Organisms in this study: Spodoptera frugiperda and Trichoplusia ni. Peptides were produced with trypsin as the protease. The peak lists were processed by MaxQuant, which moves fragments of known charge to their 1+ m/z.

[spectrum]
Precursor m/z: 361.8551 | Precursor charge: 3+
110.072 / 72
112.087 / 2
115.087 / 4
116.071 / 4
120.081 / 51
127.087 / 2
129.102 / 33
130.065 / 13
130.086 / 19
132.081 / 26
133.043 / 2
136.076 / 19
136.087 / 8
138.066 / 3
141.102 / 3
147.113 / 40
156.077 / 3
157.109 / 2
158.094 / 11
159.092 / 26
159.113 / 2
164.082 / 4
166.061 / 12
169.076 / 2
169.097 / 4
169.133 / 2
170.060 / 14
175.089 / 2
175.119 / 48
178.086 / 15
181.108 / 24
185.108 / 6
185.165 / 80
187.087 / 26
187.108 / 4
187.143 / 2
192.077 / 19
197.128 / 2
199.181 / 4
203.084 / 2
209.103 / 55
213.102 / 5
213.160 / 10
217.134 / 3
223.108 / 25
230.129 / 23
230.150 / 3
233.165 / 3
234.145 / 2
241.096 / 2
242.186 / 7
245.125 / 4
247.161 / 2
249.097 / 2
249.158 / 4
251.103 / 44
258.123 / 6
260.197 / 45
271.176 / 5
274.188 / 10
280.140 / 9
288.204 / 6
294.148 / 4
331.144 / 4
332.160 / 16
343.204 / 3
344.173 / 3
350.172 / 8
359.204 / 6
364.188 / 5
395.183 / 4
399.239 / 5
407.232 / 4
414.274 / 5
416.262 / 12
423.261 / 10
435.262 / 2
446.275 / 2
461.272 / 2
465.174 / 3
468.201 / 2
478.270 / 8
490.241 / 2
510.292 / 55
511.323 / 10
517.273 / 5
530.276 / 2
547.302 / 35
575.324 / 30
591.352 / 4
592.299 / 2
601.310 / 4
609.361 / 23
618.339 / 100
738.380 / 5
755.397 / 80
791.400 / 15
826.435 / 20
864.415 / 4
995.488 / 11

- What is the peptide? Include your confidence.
  AWAHAMQLR
Conf.: confident, 98%

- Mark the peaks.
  [(110.072, "imm(H)"), (112.087, "imm(R-NH3)"), (157.109, "y1-H2O"), (158.094, "y1-NH3"), (159.092, "imm(W)"), (175.119, "y1"), (230.129, "a2"), (258.123, "b2"), (271.176, "y2-NH3"), (280.140, "AHA internal"), (288.204, "y2"), (331.144, "AMQ internal"), (395.183, "WAH internal"), (399.239, "y3-NH3"), (416.262, "y3"), (468.201, "HAMQ internal"), (530.276, "y4-NH3"), (547.302, "y4"), (601.310, "y5-NH3"), (618.339, "y5"), (755.397, "y6"), (826.435, "y7"), (995.488, "y8-NH3")]

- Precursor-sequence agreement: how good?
  Expected m/z 361.8554; deviation -0.8 ppm.

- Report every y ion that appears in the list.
  y1, y2, y3, y4, y5, y6 and y7.

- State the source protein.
  Signal recognition particle subunit SRP68 (LOC118264235, A0A2H1WXZ3, Spodoptera frugiperda), residues 109 to 117; number of other genes with the same peptide: 1.

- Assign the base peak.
  m/z 618.339 is identified as y5, representing the last 5 residues (AMQLR), charge 1+.